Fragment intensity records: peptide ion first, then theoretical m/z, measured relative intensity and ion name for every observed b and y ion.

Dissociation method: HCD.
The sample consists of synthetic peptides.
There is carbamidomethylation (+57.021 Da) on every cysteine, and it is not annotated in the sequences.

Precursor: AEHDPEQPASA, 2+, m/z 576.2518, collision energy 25
177.087	270	y(2)
248.124	10	y(3)
338.146	20	b(3)
345.177	579	y(4)
404.167	110	b(7)^2
452.693	320	b(8)^2
453.173	160	b(4)
473.235	20	y(5)
476.212	20	y(9)^2
488.212	330	b(9)^2
531.728	310	b(10)^2
550.226	20	b(5)
679.268	80	b(6)
699.331	20	y(7)
807.327	999	b(7)
975.417	300	b(9)

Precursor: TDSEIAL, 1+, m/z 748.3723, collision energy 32
203.139	100	y(2)
217.082	999	b(2)
304.114	330	b(3)
316.223	50	y(3)
433.157	909	b(4)
546.241	190	b(5)
617.278	70	b(6)

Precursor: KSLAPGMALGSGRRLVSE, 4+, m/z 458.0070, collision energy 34
148.060	160	y(1)
216.134	10	b(2)
235.092	70	y(2)
249.158	10	b(5)^2
329.218	30	b(3)
400.255	300	b(4)
452.254	40	y(8)^2
477.258	100	y(14)^3
480.765	669	y(9)^2
537.307	659	y(10)^2
554.330	330	b(6)
572.825	999	y(11)^2
638.346	200	y(12)^2
666.856	350	y(13)^2
685.370	100	b(7)
715.383	50	y(14)^2
756.407	50	b(8)

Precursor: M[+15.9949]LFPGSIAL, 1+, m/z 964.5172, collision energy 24
261.127	60	b(2)
408.195	140	b(3)
557.329	999	y(6)
562.269	20	b(5)
649.301	70	b(6)
704.398	190	y(7)
762.385	300	b(7)
833.423	190	b(8)

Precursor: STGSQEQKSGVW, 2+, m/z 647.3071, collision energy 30
189.087	220	b(2)
205.097	999	y(1)
246.108	40	b(3)
304.166	140	y(2)
333.140	80	b(4)
448.219	20	y(4)
461.199	60	b(5)
481.241	30	y(8)^2
495.728	40	b(10)^2
545.262	40	b(11)^2
553.267	30	y(10)^2
576.314	230	y(5)
590.242	80	b(6)
603.791	20	y(11)^2
704.373	190	y(6)
718.300	70	b(7)
833.415	250	y(7)
846.395	50	b(8)
933.427	60	b(9)
961.474	100	y(8)
990.449	300	b(10)
1048.506	70	y(9)
1089.517	450	b(11)
1105.527	210	y(10)

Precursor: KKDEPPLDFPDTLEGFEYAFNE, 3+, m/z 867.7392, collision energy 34
129.102	80	b(2)^2
148.060	599	y(1)
257.197	50	b(2)
262.103	999	y(2)
348.190	40	b(6)^2
372.224	70	b(3)
404.732	20	b(7)^2
409.172	160	y(3)
462.245	120	b(8)^2
480.209	40	y(4)
501.267	220	b(4)
535.779	70	b(9)^2
641.819	30	b(11)^2
643.272	10	y(5)
692.343	80	b(12)^2
695.372	20	b(6)
748.885	60	b(13)^2
808.456	70	b(7)
813.406	100	b(14)^2
841.917	180	b(15)^2
915.451	180	b(16)^2
923.483	180	b(8)
979.973	390	b(17)^2
1061.504	150	b(18)^2
1070.552	150	b(9)
1097.023	150	b(19)^2
1170.557	30	b(20)^2
1282.631	20	b(11)

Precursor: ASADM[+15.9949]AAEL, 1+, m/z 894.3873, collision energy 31
159.076	152	b(2)
230.114	54	b(3)
332.182	54	y(3)
345.140	423	b(4)
492.176	847	b(5)
563.213	999	b(6)
634.250	565	b(7)
763.293	282	b(8)

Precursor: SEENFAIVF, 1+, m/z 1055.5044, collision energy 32
166.086	30	y(1)
217.082	599	b(2)
265.155	120	y(2)
346.124	539	b(3)
460.167	589	b(4)
607.236	999	b(5)
678.273	679	b(6)
791.357	200	b(7)
890.425	30	b(8)

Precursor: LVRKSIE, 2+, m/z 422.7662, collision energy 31
148.060	849	y(1)
213.160	100	b(2)
261.145	200	y(2)
292.698	410	b(5)^2
349.240	410	b(6)^2
366.224	100	y(6)^2
369.261	140	b(3)
476.271	70	y(4)
497.356	460	b(4)
584.388	999	b(5)
632.373	480	y(5)
697.472	390	b(6)
731.441	500	y(6)

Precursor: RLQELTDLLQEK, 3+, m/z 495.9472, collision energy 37
147.113	110	y(1)
270.192	150	b(2)
276.155	80	y(2)
398.251	270	b(3)
404.214	90	y(3)
517.298	170	y(4)
527.294	999	b(4)
630.382	210	y(5)
640.378	160	b(5)
745.409	180	y(6)
846.457	130	y(7)
856.452	280	b(7)

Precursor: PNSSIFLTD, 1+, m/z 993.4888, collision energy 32
212.103	640	b(2)
235.092	174	y(2)
299.135	999	b(3)
386.167	706	b(4)
499.251	326	b(5)
646.320	369	b(6)
759.404	109	b(7)

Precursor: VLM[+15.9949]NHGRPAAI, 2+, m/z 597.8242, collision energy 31
132.102	50	y(1)
213.160	260	b(2)
360.195	190	b(3)
361.209	180	y(7)^2
371.229	320	y(4)
412.713	80	b(7)^2
418.230	110	y(8)^2
474.238	110	b(4)
491.748	999	y(9)^2
496.758	350	b(9)^2
527.330	130	y(5)
532.277	629	b(10)^2
548.290	909	y(10)^2
584.352	799	y(6)
611.297	170	b(5)
721.410	400	y(7)
824.420	270	b(7)
835.453	589	y(8)
982.489	330	y(9)

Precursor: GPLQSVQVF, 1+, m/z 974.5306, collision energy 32
155.081	539	b(2)
166.086	130	y(1)
268.166	619	b(3)
393.213	70	y(3)
396.224	999	b(4)
483.256	280	b(5)
582.325	290	b(6)
710.383	190	b(7)
809.452	110	b(8)

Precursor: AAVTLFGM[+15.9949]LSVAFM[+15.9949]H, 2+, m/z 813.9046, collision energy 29
143.081	120	b(2)
156.077	410	y(1)
242.150	340	b(3)
303.112	240	y(2)
343.198	539	b(4)
450.181	430	y(3)
456.282	310	b(5)
521.218	809	y(4)
586.267	170	y(10)^2
603.350	160	b(6)
620.286	260	y(5)
660.372	50	b(7)
693.333	100	y(12)^2
707.318	490	y(6)
742.867	50	y(13)^2
807.407	90	b(8)
820.402	310	y(7)
920.491	90	b(9)
967.438	170	y(8)
1024.459	999	y(9)
1171.527	989	y(10)
1284.612	270	y(11)
1385.659	150	y(12)